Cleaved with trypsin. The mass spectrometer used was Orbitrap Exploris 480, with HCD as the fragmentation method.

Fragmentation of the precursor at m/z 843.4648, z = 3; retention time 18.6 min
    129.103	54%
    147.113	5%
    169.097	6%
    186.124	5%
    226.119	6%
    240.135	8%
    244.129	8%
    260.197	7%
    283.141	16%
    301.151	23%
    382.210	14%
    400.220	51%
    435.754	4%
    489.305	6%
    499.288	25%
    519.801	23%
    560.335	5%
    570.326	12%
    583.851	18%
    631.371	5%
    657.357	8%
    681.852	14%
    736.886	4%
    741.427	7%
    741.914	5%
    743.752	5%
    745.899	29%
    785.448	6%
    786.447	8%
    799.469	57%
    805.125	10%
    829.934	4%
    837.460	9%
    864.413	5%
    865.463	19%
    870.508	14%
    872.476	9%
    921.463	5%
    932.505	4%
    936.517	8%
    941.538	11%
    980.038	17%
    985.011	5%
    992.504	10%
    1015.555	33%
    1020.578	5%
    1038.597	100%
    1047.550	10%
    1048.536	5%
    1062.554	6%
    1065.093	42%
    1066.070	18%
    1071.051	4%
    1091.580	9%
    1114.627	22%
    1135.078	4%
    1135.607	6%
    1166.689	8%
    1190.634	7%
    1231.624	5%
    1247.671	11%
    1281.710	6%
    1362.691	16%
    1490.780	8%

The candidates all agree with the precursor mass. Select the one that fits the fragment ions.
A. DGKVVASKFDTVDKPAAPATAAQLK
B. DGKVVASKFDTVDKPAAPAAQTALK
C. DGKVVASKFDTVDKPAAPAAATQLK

Candidate C, DGKVVASKFDTVDKPAAPAAATQLK. Compare the matched b and y ions: 36 for A, 37 for B and 39 for C.

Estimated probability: 99%
Fragment assignments: y11 1038.597, y8 799.469, y1-18 129.103, b4 400.220, y21^2 1065.093, y20^2 1015.555, b14^2 745.899, b5 499.288, b3 301.151, y11^2 519.801, y22^2 1114.627, b17^2 865.463, y12^2 583.851, y19^2 980.038, b3-18 283.141, b13 1362.691, b13^2 681.852, y9 870.508, b4-18 382.210, b6 570.326, b12 1247.671, y10 941.538, y24^3 805.125, b10 1047.550, y17^2 872.476, p-18^3 837.460, internal DK 244.129, internal PAA 240.135, b14 1490.780, b7 657.357, y18^2 936.517, y12 1166.689, y2 260.197, y15^2 741.427, b8 785.448, y4 489.305, internal PA 169.097, y13 1281.710, b22-17^2 1062.554, y11-18 1020.578, internal GK 186.124, y1 147.113, y5 560.335, y6 631.371, b20^2 985.011, b23^2 1135.078, b16^2 829.934, y9^2 435.754, b14-18^2 736.886, b9 932.505, b22^2 1071.051